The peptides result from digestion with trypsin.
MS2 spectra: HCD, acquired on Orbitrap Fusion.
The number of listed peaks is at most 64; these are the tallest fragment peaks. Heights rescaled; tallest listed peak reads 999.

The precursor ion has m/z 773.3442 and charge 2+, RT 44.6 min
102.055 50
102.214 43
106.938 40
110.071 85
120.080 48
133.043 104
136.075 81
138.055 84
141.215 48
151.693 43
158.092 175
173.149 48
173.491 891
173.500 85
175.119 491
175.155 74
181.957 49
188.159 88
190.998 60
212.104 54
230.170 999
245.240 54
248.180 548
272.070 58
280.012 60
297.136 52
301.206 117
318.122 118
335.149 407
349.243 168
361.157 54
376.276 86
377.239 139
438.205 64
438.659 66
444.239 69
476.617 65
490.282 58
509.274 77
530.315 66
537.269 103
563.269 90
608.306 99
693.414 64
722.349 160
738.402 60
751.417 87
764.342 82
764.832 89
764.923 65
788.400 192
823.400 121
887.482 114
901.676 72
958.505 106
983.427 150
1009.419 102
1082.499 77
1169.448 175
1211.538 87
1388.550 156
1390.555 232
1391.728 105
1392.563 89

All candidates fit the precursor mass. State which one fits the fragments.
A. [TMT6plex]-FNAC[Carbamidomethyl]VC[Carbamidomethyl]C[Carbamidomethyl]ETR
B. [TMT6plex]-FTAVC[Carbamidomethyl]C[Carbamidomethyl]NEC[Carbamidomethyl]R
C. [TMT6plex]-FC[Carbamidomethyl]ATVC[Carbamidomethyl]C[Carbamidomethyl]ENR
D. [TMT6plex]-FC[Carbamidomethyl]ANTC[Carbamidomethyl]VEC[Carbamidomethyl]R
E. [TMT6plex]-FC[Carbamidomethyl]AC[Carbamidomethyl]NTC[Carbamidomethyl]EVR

[TMT6plex]-FC[Carbamidomethyl]ANTC[Carbamidomethyl]VEC[Carbamidomethyl]R (D). Matched b and y fragment ions: 4 for A, 6 for B, 6 for C, 12 for D and 8 for E.

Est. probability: 0.99
Interpreted peaks:
* 102.055 = imm(E)
* 120.080 = imm(F)
* 133.043 = imm(C(cam))
* 158.092 = y1-NH3
* 175.119 = y1
* 230.170 = cleaved tag
* 318.122 = y2-NH3
* 335.149 = y2
* 349.243 = a1
* 361.157 = int. TC[Carbamidomethyl]V
* 377.239 = b1
* 509.274 = a2
* 537.269 = b2
* 608.306 = b3
* 722.349 = b4
* 764.342 = precursor-H2O++
* 764.832 = precursor-NH3++
* 823.400 = b5
* 983.427 = b6
* 1009.419 = y8
* 1082.499 = b7
* 1169.448 = y9
* 1211.538 = b8